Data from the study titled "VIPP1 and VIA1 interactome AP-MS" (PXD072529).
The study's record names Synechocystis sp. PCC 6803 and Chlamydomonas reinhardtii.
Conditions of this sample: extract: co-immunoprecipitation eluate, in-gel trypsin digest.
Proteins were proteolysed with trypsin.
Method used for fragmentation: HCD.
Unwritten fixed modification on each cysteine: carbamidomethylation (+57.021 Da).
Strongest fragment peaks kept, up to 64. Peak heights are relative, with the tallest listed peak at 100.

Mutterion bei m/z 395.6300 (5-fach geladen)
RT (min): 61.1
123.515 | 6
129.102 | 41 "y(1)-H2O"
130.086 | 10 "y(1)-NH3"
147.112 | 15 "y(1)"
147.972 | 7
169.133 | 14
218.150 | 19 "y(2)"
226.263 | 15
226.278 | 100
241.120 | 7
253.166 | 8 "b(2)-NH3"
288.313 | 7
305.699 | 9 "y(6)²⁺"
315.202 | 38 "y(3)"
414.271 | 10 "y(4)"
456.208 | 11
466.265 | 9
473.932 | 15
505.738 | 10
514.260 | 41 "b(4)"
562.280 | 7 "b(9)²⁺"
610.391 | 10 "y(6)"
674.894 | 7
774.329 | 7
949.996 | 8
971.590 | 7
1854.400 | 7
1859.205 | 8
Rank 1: IREDLMEHVIKPVVPAK
Estimated probability: 90%
PTMs: none; Precursor error: +0.2 ppm; Matched intensity: 46%; Cleavages seen: 7 of 16; Protein match: S-adenosylmethionine synthase (METM, A8HYU5); Organism: Chlamydomonas reinhardtii